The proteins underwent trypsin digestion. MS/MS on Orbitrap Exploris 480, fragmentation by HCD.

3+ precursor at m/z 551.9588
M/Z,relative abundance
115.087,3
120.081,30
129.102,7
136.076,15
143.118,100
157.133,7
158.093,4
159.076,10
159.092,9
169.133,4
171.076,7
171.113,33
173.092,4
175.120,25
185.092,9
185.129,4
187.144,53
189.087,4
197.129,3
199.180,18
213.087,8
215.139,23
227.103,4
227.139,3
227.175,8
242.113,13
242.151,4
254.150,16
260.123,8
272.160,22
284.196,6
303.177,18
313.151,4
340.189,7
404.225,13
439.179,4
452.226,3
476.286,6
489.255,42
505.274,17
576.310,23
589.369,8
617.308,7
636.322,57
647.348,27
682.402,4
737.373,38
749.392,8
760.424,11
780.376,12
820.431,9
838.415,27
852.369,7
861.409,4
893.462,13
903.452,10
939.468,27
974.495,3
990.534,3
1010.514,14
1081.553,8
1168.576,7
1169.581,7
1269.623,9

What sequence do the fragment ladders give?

Precursor m/z 551.9588 at 3+ works out to 1652.855 Da neutral mass.

The y-ion series, read from the C-terminus, with a start of 19.018 (water plus a proton):
y1 175.120: +156.102 = R
y2 303.177: +128.057 = Q
y3 489.255: +186.078 = W
y4 636.322: +147.067 = F
y5 737.373: +101.051 = T
y6 838.415: +101.042 = T
y7 939.468: +101.053 = T
y8 1010.514: +71.046 = A
y9 1081.553: +71.039 = A
y10 1168.576: +87.023 = S
y11 1269.623: +101.047 = T
Interval from the last y ion to the full peptide (MH+): 384.24 = an open gap

The b series goes from the N-terminus, and its starting value is a proton (1.007):
b2 171.113: +170.106 = a gap, perhaps A + V, or G + L/I
b3 272.160: +101.047 = T

The complement of y 1269.623 lies 113.09 from b 272.160: L/I

What the steps support is {170.106}TLTSAATTTFWQR; they leave the rest open. L is written for L/I.

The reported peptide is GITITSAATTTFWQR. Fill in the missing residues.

GI weighs 170.106, for the gap of 170.106.
Calculated mass 1652.852 Da; observed 1652.855 Da.

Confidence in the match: near certain, 99%
Identified fragments: y1 +R = 175.120; y2 +Q = 303.177; y3 +W = 489.255; y4 +F = 636.322; y5 +T = 737.373; y6 +T = 838.415; y7 +T = 939.468; y8 +A = 1010.514; y9 +A = 1081.553; y10 +S = 1168.576; y11 +T = 1269.623; b2 +GI = 171.113; b3 +T = 272.160; y1-17 = 158.093; b3-18 = 254.150; a2 = 143.118; SA internal = 159.076; TS-18 internal = 171.076; AT internal = 173.092; IT-28 internal = 187.144; TS internal = 189.087; IT-18 internal = 197.129; IT internal = 215.139; TSA-18 internal = 242.113; TSA internal = 260.123; imm. F = 120.081; imm. W = 159.092; y10 iso1 = 1169.581